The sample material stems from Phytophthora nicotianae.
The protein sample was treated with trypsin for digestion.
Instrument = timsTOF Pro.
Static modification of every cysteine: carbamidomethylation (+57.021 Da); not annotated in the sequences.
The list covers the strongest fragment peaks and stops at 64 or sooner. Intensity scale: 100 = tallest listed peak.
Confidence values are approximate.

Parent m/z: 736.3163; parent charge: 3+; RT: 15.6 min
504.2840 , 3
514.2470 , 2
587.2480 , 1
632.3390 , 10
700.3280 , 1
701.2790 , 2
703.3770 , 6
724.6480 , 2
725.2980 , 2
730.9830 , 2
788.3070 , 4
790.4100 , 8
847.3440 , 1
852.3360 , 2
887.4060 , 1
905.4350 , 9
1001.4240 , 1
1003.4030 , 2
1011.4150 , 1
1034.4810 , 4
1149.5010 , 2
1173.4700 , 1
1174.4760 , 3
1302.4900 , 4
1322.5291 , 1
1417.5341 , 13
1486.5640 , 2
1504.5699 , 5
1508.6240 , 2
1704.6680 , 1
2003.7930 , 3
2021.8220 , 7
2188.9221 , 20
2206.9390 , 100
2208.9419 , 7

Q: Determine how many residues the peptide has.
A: Residues: 20.

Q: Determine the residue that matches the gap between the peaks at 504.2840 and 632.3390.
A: The step is 128.0550; glutamine (Q) has residue mass 128.0586 and matches it.

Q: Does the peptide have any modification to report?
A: No.

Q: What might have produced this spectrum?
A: {"GKPACWGEDGDEDSAQDTLR": "99%"}

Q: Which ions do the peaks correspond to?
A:
precursor 2206.9390
b13 1417.5341
y5 632.3390
y8 905.4350
y7 790.4100
y18 2021.8220
y6 703.3770
b14 1504.5699
y9 1034.4810
b15^2+ 788.3070
y18-H2O 2003.7930
y4 504.2840
b5 514.2470
int. PACWGE 701.2790
y10 1149.5010
b16^2+ 852.3360
b14-H2O 1486.5640
b6 700.3280
b9 1001.4240
y18^2+ 1011.4150
b11 1173.4700

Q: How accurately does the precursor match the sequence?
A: Calc. m/z 736.3150, error +1.7 ppm.